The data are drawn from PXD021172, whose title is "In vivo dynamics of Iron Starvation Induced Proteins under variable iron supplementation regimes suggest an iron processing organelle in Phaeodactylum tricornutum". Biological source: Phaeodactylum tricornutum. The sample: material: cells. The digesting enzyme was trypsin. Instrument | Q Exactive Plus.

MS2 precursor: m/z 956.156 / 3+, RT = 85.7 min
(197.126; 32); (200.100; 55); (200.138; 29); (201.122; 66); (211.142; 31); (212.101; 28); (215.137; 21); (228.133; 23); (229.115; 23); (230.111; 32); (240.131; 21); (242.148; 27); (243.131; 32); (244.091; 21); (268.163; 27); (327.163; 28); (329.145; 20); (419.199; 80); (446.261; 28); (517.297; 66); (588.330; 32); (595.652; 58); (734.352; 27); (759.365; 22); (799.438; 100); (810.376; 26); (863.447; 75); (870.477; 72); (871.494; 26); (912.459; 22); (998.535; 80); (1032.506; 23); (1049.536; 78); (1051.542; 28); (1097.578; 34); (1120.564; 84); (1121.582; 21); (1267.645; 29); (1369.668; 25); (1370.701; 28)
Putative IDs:
  RFDPLGLAQVGSEQTFAWFQAAE[Carbamidomethyl]LK (confidence 70%)
Marked peaks: {"int AQ": 200.100, "int QV-CO": 200.138, "int PL": 211.142, "int QT-H2O": 212.101, "int QV": 228.133, "int QT": 230.111, "int GLA": 242.148, "int PLG": 268.163, "int AAE[Carbamidomethyl]": 329.145, "b3": 419.199, "y3": 446.261, "y4": 517.297, "y5": 588.330, "b7": 799.438, "y7": 863.447, "b8": 870.477, "b9": 998.535, "y8-NH3": 1032.506, "y8": 1049.536, "y9": 1120.564, "y10": 1267.645, "b13": 1370.701}